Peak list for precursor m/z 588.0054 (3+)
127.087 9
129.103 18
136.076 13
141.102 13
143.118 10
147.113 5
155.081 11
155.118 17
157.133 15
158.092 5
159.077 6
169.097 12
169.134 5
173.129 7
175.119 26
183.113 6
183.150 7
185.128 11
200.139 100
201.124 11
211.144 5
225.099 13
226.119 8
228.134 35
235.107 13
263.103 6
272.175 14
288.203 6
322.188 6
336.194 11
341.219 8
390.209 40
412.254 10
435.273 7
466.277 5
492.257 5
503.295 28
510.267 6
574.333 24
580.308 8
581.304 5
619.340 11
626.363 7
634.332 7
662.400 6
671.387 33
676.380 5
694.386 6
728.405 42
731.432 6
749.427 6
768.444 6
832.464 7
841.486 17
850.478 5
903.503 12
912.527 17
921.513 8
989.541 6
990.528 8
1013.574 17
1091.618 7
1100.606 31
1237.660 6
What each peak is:
y1 +R	175.119
y4 +GGT	390.209
y5 +L	503.295
y6 +A	574.333
y7 +P	671.387
y7^2	336.194
y8 +G	728.405
y9 +L	841.486
y10 +A	912.527
y11 +T	1013.574
y12 +S	1100.606
y13 +H	1237.660
y13^2	619.340
b2 +(+57.02)-AV	228.134
b3 +I	341.219
b4 +A	412.254
b6 +IH	662.400
b7 +S	749.427
b8 +T	850.478
b9 +A	921.513
b11 +LG	1091.618
y1-NH3	158.092
b8-H2O	832.464
b9-H2O	903.503
a2	200.139
GP-CO internal	127.087
PA-CO internal	141.102
GP internal	155.081
IA-CO internal	157.133
GT internal	159.077
PA internal	169.097
IA internal	185.128
HS internal	225.099
GPA internal	226.119
AIH internal	322.188
IAIH internal	435.273
Proposed peptide: (+57.02)-AVIAIHSTALGPALGGTR [moderate]
Measured neutral mass: 1760.994 Da

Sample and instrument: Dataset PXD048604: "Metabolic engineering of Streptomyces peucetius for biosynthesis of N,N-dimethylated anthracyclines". The sample was obtained from Streptomyces peucetius subsp. caesius. enzyme=trypsin. Fragmentation was carried out by HCD, with Q Exactive HF as the instrument.